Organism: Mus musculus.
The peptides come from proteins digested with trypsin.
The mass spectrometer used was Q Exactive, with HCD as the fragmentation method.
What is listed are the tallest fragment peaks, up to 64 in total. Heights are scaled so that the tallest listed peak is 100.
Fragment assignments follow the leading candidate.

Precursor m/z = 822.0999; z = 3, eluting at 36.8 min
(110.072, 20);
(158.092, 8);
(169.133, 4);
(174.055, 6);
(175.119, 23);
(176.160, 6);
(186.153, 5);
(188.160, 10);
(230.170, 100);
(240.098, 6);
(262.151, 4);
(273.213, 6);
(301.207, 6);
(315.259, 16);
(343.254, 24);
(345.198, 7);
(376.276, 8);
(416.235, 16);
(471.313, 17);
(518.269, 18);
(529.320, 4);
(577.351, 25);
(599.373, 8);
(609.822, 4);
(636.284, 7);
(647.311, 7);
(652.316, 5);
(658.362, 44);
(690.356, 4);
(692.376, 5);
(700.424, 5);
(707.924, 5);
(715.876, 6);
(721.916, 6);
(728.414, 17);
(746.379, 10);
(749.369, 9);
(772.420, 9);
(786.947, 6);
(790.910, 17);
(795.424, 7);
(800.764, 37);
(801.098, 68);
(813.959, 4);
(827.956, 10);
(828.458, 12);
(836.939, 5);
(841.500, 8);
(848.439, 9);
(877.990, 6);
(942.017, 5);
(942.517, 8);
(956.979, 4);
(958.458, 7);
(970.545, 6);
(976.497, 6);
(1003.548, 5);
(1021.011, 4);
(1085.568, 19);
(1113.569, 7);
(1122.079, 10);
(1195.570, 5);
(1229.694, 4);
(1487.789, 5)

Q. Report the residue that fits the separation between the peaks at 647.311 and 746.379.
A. The residue matching the gap of 99.068 is valine (V), residue mass 99.068.

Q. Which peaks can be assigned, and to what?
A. intact tag = 230.170; parent-CH4SO³⁺ 13C = 801.098; y9-CH4SO²⁺ = 658.362; parent-CH4SO³⁺ = 800.764; b1 = 343.254; y1 = 175.119; b7 = 1085.568; y4 = 518.269; b2 = 471.313; b4 = 728.414; a1 = 315.259; y6 = 746.379; internal EDK(+229.16)M(+15.99) = 749.369; b3 = 599.373; b5 = 841.500; y1-NH3 = 158.092; y8-CH4SO = 958.458; y5 = 647.311; b6 = 970.545; b8²⁺ = 721.916; a4 = 700.424; y2 = 262.151; y9²⁺ = 690.356

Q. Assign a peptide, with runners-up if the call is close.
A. {"(+229.16)-LQQELEDK(+229.16)M(+15.99)EVEQQSR": "99%"}

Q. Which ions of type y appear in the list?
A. y1, y2, y4, y5, y6 and y9.

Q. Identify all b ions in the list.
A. b1, b2, b3, b4, b5, b6, b7 and b8.

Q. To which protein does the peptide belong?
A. Unconventional myosin-XVIIIa (Myo18a, Q9JMH9), residues 1385 to 1400.